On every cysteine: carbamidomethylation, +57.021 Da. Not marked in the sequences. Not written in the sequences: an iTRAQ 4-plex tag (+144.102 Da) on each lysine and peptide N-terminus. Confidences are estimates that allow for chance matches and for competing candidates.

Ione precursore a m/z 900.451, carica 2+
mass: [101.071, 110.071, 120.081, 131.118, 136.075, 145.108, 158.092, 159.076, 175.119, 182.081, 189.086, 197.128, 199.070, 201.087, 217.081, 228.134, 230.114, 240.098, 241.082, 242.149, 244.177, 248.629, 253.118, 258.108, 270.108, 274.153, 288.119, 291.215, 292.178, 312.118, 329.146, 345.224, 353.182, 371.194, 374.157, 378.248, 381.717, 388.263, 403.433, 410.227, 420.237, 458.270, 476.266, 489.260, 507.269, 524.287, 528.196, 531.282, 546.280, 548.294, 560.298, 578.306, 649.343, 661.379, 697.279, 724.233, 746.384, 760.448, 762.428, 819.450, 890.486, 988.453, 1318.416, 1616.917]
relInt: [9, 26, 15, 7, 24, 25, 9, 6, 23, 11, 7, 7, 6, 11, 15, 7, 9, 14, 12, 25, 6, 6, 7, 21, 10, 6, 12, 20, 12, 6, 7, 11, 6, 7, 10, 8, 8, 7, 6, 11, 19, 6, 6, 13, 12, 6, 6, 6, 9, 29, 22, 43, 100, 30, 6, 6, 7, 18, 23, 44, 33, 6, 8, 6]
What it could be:
- FQSAAIGALQEASEAY - 0.99
Calculated monoisotopic mass: 1798.8859 Da
Matched intensity: 62%
Measured neutral mass: 1798.887 Da
Residues whose order the peaks leave open: L9-E14
Marked peaks: 649.343 -> b5, 819.450 -> b7, 578.306 -> b4, 890.486 -> b8, 242.149 -> internal-LQ, 145.108 -> cleaved tag, 136.075 -> Imm-Y, 762.428 -> b6, 560.298 -> b4-H2O, 258.108 -> internal-QE, 420.237 -> b2, 120.081 -> Imm-F, 217.081 -> internal-SE, 240.098 -> internal-QE-H2O, 489.260 -> b3-H2O, 507.269 -> b3, 288.119 -> internal-EAS, 292.178 -> b1, 182.081 -> y1, 201.087 -> internal-EA, 270.108 -> internal-EAS-H2O, 101.071 -> Imm-Q, 230.114 -> internal-SAA, 329.146 -> internal-QEA, 253.118 -> y2, 189.086 -> internal-SE-CO, 371.194 -> internal-LQE, 159.076 -> internal-SA, 353.182 -> internal-LQE-H2O, 199.070 -> internal-SE-H2O

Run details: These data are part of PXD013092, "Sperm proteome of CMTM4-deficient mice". The sample is from Mus musculus. Recorded for this sample: material: sperm; itraq mix: Cmtm4 knockout and wild type. Proteolysis: trypsin. Acquisition instrument: Q Exactive.